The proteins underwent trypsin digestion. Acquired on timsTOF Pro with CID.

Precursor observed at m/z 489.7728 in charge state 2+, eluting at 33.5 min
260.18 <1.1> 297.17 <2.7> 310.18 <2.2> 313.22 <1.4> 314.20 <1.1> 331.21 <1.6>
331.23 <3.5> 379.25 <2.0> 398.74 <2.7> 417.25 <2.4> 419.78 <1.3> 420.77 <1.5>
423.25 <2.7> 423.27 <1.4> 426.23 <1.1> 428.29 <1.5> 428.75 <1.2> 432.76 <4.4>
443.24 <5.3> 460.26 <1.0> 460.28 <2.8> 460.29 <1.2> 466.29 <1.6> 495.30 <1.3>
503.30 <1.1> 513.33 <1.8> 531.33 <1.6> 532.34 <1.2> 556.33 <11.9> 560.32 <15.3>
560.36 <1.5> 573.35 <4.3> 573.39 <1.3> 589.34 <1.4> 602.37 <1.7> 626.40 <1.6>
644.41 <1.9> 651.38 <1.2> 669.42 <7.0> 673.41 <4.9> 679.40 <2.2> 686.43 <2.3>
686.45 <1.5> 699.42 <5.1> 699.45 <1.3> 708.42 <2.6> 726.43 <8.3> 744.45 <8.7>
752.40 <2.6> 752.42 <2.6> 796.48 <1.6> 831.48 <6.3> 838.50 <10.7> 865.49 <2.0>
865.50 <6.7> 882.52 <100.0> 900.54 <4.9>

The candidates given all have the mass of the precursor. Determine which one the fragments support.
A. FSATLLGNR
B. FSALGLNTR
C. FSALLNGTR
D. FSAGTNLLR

FSALGLNTR, candidate B. Totals of matched b and y ions: 3 for A, 6 for B, 4 for C and 3 for D.

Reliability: 99%
Identified fragments: 503.30 y4, 560.32 y5, 589.34 b6, 673.41 y6, 726.43 y7-H2O, 744.45 y7, 831.48 y8